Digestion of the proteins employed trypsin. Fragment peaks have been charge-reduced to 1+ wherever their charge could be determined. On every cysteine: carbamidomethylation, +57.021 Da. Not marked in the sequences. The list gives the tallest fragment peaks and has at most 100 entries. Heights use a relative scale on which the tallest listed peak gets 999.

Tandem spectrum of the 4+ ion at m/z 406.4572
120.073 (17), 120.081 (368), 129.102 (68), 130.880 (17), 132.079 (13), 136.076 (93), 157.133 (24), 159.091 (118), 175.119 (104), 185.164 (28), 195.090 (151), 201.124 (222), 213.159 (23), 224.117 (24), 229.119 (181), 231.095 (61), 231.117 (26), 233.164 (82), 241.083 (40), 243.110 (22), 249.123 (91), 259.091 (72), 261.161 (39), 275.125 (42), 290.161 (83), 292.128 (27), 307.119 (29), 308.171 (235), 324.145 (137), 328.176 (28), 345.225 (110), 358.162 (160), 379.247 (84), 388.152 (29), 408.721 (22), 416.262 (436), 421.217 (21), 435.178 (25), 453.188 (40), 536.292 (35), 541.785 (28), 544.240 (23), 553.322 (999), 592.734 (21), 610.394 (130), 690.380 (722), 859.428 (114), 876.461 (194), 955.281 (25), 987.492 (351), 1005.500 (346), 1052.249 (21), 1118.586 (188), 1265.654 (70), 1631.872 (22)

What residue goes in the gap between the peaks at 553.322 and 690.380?
With a residue mass of 137.059, histidine (H) matches the gap of 137.058.

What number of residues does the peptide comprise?
Residues: 13.

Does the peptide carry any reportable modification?
No reportable modification.

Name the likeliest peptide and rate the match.
VEEFLEWHHAGLR (prob. 99%)

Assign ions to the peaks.
553.322 y5, 690.380 y6, 416.262 y4, 120.081 immonium F, 987.492 y8-H2O, 1005.500 y8, 201.124 a2, 876.461 y7, 1118.586 y9, 229.119 b2, 358.162 b3, 324.145 WH internal, 159.091 immonium W, 859.428 y7-NH3, 345.225 y3, 175.119 y1, 233.164 FL-CO internal, 259.091 EE internal, 1265.654 y10, 275.125 HH internal, 453.188 EWH internal, 241.083 EE-H2O internal, 261.161 FL internal, 536.292 y5-NH3, 435.178 EWH-H2O internal

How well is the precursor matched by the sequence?
Taking 406.4573 as the calculated m/z, the error equals -0.3 ppm.

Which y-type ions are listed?
y1, y3, y4, y5, y6, y7, y8, y9 and y10.

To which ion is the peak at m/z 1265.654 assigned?
mz=1265.654; ion=y10; description=the last 10 residues (FLEWHHAGLR), charge 1+

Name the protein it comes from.
Glutathione S-transferase theta-1-like (LOC113501724, A0A7E5WE58, Trichoplusia ni), residues 95 to 107.